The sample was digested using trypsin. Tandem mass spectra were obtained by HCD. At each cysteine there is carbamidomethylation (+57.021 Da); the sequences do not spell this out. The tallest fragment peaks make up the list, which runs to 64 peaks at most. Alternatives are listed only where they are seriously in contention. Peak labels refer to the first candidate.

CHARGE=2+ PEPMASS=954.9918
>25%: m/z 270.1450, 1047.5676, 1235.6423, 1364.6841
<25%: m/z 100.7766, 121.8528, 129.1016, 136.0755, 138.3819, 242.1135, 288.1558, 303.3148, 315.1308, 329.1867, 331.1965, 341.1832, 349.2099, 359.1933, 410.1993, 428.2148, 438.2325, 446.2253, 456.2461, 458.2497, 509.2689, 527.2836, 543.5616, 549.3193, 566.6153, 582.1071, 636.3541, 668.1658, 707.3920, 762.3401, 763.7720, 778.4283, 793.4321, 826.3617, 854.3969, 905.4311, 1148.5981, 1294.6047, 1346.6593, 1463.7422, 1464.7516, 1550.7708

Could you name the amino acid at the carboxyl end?
Lysine (K)

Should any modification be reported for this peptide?
No, nothing to report.

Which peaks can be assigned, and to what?
y3	349.2099
y5	549.3193
y6	636.3541
y7	707.3920
y8	778.4283
y11	1047.5676
y12	1148.5981
y13	1235.6423
y14	1364.6841
y15	1463.7422
y16	1550.7708
b3	288.1558
b4	359.1933
b5	446.2253
y1-H2O	129.1016
y3-H2O	331.1965
y14-H2O	1346.6593
b3-H2O	270.1450
b4-H2O	341.1832
b5-H2O	428.2148
b6-H2O	527.2836
y15 13C	1464.7516

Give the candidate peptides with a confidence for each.
SSIASVESTPTAAASSITTK [99%]

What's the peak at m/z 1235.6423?
The ion observed at m/z 1235.6423 is y13. It represents the last 13 residues (STPTAAASSITTK), charge 1+.

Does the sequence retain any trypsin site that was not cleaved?
No missed cleavages.